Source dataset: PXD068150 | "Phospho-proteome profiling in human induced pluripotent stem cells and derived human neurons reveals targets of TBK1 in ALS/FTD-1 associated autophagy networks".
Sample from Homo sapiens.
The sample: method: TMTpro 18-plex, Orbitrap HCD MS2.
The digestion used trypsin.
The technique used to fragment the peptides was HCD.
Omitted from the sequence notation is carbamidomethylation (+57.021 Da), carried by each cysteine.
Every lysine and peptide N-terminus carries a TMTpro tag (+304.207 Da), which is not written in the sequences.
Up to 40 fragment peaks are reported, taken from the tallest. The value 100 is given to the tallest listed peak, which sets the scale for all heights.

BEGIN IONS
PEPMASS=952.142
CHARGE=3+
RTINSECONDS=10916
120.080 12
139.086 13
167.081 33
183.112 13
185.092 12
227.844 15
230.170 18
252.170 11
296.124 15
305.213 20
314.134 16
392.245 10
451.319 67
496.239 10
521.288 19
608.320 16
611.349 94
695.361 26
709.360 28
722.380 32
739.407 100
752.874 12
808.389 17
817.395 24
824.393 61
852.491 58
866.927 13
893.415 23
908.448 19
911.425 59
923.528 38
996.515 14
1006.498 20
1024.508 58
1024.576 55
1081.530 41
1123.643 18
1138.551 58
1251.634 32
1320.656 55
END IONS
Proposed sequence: SESTDSLGGLS[+79.9663]PSEVTAIQCK
Confidence in the match: very likely, 85%
Not ruled out: SESTDSLGGLSPS[+79.9663]EVTAIQCK [long shot, 15%]
Localization is not certain.
Formula: C104[13C]14H199N26[15N]4O46PS
Calculated monoisotopic mass: 2853.3964 Da
Backbone bonds with an ion: 17 of 20
Source protein: Germinal-center associated nuclear protein (MCM3AP, O60318)
Protein's organism: Homo sapiens
Observed mass: 2853.404 Da
Assigned peaks (first sequence): {"y3": 739.407, "y2": 611.349, "y1": 451.319, "b5": 824.393, "b6": 911.425, "y4": 852.491, "b7": 1024.508, "b9": 1138.551, "b11-H3PO4": 1320.656, "y6": 1024.576, "b8": 1081.530, "y5": 923.528, "PS-H2O internal": 167.081, "b10": 1251.634, "y3-NH3": 722.380, "b4": 709.360, "b6-H2O": 893.415, "b7-H2O": 1006.498, "tag ion": 305.213, "b2": 521.288, "y7": 1123.643, "b3": 608.320, "PSE internal": 314.134, "PSE-H2O internal": 296.124, "a7": 996.515, "PS internal": 185.092, "b1": 392.245}